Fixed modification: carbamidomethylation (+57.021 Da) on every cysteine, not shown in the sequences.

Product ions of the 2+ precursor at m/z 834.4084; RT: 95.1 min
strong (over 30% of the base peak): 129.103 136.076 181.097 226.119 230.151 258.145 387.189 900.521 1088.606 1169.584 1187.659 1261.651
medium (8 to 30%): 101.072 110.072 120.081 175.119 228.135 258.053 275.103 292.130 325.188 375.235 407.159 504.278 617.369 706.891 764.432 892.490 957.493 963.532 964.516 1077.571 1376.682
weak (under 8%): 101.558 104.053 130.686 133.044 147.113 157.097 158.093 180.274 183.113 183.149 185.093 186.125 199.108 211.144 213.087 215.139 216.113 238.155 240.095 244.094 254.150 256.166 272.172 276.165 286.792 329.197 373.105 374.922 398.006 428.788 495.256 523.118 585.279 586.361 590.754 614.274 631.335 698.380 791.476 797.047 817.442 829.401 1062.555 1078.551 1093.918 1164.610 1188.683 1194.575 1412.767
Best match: YQDPSNAQFLESIR, firm, 99%
Error: +4.3 ppm; Explained intensity: 35%; Cleavages seen: 11 of 13; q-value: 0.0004; Protein match: NSFL1 cofactor p47 (NSFL1C, Q9UNZ2); Residues: 201-214
Identified fragments:
101.072  immonium Q
120.081  immonium F
136.076  immonium Y
158.093  y1-NH3
175.119  y1
275.103  b2-NH3
292.130  b2
375.235  y3
407.159  b3
504.278  y4
617.369  y5
631.335  y11 2+
764.432  y6
892.490  y7
963.532  y8
1077.571  y9
1164.610  y10
1261.651  y11
1376.682  y12

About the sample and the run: organism=Homo sapiens. The sample: material: brain tumor tissue; clinical group: meningioma. The enzyme used for digestion was trypsin. Spectra from Q Exactive, fragmentation method HCD.